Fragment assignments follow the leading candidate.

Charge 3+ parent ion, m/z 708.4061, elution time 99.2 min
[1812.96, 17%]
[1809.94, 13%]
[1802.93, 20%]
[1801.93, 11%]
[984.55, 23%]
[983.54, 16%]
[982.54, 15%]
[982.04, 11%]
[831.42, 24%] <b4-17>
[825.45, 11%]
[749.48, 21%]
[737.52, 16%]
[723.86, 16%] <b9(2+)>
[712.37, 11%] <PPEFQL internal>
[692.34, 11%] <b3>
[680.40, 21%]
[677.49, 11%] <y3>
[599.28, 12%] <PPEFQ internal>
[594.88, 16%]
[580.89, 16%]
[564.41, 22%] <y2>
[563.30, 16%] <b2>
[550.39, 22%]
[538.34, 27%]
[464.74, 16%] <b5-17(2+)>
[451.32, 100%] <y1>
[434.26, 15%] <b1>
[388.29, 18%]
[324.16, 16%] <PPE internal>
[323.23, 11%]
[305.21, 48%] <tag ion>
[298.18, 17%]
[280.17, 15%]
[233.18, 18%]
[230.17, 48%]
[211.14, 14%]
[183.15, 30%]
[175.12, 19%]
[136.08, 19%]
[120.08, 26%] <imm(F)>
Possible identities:
#1 (tmtpro)-EEERPPEFQLLK(tmtpro) - near certain
Chemical formula: C84[13C]14H157N19[15N]4O28
Bond coverage: 6 of 11

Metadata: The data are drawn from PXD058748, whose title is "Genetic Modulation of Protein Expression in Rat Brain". Derived from Rattus norvegicus. Conditions of this sample: material: whole brain. Protein digestion was performed with trypsin. The instrument was Orbitrap Fusion, and the fragmentation method was HCD.